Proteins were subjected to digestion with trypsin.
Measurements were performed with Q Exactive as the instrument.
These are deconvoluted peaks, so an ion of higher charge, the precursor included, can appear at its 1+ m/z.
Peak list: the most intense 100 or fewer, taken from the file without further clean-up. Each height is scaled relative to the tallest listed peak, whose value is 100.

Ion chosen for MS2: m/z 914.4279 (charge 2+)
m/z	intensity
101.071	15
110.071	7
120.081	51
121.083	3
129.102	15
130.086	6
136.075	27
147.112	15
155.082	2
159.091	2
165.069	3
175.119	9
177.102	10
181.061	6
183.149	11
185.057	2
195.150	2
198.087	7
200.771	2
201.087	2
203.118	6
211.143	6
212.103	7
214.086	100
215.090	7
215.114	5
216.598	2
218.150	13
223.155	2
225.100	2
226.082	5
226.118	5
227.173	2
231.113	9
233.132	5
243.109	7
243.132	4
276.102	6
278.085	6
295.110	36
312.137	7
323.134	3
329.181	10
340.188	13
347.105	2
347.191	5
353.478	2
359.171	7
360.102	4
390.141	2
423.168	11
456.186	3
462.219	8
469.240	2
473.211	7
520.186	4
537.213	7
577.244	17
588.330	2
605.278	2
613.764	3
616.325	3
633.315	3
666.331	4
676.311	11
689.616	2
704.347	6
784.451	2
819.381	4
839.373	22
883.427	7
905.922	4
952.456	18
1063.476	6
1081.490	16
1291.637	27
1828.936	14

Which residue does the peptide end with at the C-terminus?
Lysine, i.e. K.

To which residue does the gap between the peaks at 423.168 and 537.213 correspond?
Between the peaks lies a gap of 114.045, matching asparagine (N), for which the residue mass is 114.043.

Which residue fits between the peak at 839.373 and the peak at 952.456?
The peaks are 113.083 apart, matching leucine or isoleucine (L/I) with residue mass 113.084.

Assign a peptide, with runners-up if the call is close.
FM(+15.99)QNPLEIYVDDEAK
Posterior probability: 99%

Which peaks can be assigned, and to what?
147.11 y(1), 218.15 y(2), 347.19 y(3), 462.22 y(4), 577.24 y(5), 676.31 y(6), 839.37 y(7), 952.46 y(8), 1081.49 y(9), 1291.64 y(11), 295.11 b(2), 423.17 b(3), 537.21 b(4), 129.10 y(1)-H2O, 130.09 y(1)-NH3, 329.18 y(3)-H2O, 231.11 b(2)-CH4SO, 359.17 b(3)-CH4SO, 473.21 b(4)-CH4SO, 520.19 b(4)-NH3, 183.15 int PL-CO, 201.09 int EA, 211.14 int PL, 212.10 int NP, 215.11 int QN-CO, 243.11 int QN, 243.13 int LE, 276.10 int M(+15.99)Q, 340.19 int PLE, 360.10 int DDE, 390.14 int M(+15.99)QN, 101.07 Q immonium, 120.08 F immonium, 136.08 Y immonium, 121.08 F immonium M+1

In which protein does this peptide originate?
RNA helicase (DASC09_051040, A0AAV5QSS6, Saccharomycopsis crataegensis), residues 249 to 263.

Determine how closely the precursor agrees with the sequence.
The calculated m/z is 914.4271, so the error is +0.9 ppm.